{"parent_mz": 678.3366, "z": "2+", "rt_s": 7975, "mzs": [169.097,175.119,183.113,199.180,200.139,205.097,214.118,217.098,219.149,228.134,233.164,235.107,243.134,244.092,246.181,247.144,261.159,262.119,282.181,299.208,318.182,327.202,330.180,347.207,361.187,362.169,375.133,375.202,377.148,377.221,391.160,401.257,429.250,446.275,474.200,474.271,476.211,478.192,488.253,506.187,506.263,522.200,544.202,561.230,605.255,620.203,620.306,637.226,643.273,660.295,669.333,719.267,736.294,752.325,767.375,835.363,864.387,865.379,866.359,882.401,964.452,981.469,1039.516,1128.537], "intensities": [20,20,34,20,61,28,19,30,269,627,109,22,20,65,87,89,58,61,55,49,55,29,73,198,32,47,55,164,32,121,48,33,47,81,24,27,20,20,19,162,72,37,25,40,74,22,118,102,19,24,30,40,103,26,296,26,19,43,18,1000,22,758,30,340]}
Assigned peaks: {"a3+": 200.139, "int. FV-CO": 219.149, "b3+": 228.134, "int. LF-CO": 233.164, "int. NE": 244.092, "y2+": 246.181, "int. FV": 247.144, "int. LF": 261.159, "int. FN": 262.119, "int. GLF": 318.182, "a4+": 347.207, "int. FVD": 362.169, "int. NEM": 375.133, "b4+": 375.202, "y3+": 377.221, "int. FNE": 391.160, "a5+": 446.275, "int. NEMV": 474.200, "b5+": 474.271, "int. VDFN": 476.211, "y4-H2O+": 488.253, "int. DFNE": 506.187, "y4+": 506.263, "int. FNEM": 522.200, "y5+": 620.306, "prec-H2O++": 669.333, "y6+": 767.375, "y7-H2O+": 864.387, "y7-NH3+": 865.379, "y7+": 882.401, "y8+": 981.469, "y9+": 1128.537}
Call: GGLFVDFNEMVK
Posterior probability: 0.99
Close rivals: n/a
Elemental formula: C62H94N14O18S; Calculated monoisotopic mass: 1354.6591 Da; Explained intensity: 82%; Cleavages seen: 8 of 11; Protein: Propionate--CoA ligase (acs, O67872); Species: Aquifex aeolicus; Neutral mass: 1354.659 Da; Residues the ladder does not order: G1-L3, V11-K12

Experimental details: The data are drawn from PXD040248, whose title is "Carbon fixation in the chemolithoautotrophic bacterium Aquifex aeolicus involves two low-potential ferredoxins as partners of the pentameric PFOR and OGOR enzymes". organism=Aquifex aeolicus. Protein digestion was performed with trypsin. Peptides were fragmented with HCD and the spectra were recorded on Q Exactive.